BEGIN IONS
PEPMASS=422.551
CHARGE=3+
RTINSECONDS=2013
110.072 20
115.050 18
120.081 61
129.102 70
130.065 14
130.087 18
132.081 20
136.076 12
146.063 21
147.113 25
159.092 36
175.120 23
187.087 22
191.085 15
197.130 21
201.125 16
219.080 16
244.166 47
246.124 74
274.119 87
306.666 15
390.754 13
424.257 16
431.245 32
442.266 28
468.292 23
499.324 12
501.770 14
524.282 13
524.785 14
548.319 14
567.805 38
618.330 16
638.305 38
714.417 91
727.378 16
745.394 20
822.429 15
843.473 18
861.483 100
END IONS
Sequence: MSWFGSKPTPK
Estimated confidence: 99%
Chemical formula: C59H88N14O15S | Theoretical neutral mass: 1264.6274 Da | Matched intensity: 68% | Backbone bonds with an ion: 7 of 10 | Protein match: Golgin subfamily A member 1 (Golga1, Q9CW79) | Location: 733-743 | Residues the ladder does not order: G5-K7, P8-T9
Peak assignments: {"Imm-F": 120.081, "y1-H2O": 129.102, "y1-NH3": 130.087, "y1": 147.113, "Imm-W": 159.092, "a2": 191.085, "b2": 219.080, "y2": 244.166, "int SW-CO": 246.124, "int SW": 274.119, "y4-H2O": 424.257, "y8++": 431.245, "y4": 442.266, "y9++": 524.282, "y9++ isotope": 524.785, "y10++": 567.805, "y7": 714.417, "y8-H2O": 843.473, "y8": 861.483}

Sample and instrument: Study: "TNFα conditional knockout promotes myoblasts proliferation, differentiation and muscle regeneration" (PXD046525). The sample derives from Mus musculus. Experimental condition: material: primary myoblasts; genotype: floxed control (Tnf flox); time: 2 days differentiation; extract: cytoplasmic protein fraction. Proteolysis was carried out with trypsin. The instrument was Orbitrap Exploris 480, and the fragmentation method was HCD.